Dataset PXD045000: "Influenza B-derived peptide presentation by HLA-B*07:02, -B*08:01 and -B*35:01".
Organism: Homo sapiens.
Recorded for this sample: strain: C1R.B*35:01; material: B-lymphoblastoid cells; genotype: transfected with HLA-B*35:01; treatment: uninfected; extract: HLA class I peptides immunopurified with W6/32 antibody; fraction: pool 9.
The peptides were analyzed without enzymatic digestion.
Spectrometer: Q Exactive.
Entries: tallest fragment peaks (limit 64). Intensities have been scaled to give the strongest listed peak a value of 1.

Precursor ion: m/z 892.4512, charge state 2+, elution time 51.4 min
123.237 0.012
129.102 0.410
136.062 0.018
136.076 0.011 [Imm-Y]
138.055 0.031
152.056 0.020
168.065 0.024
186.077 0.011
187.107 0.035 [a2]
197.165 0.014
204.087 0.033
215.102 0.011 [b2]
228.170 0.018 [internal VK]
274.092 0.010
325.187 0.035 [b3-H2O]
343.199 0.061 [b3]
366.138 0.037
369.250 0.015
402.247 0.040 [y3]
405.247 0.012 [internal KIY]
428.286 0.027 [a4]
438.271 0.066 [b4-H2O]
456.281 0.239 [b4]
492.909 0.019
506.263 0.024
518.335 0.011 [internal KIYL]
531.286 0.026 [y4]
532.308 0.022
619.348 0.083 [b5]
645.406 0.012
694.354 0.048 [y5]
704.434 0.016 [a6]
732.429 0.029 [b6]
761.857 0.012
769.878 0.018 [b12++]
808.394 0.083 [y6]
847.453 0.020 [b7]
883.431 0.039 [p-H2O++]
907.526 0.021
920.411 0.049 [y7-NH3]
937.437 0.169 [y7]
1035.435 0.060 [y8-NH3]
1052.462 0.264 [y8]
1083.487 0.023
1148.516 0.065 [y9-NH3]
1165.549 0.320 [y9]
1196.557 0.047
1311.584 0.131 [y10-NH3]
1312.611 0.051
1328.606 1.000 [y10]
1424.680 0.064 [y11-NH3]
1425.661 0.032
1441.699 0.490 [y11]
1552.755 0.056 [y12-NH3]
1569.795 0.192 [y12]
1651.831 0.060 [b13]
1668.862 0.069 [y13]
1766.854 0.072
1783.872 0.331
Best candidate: DVKIYLDENYERIN
Certainty: confident
Could also be: none close
Modified residues: none
Molecular formula: C79H122N20O27
Precursor error: +5.1 ppm
Share of listed intensity explained: 75%
Cleavages seen: 13 of 13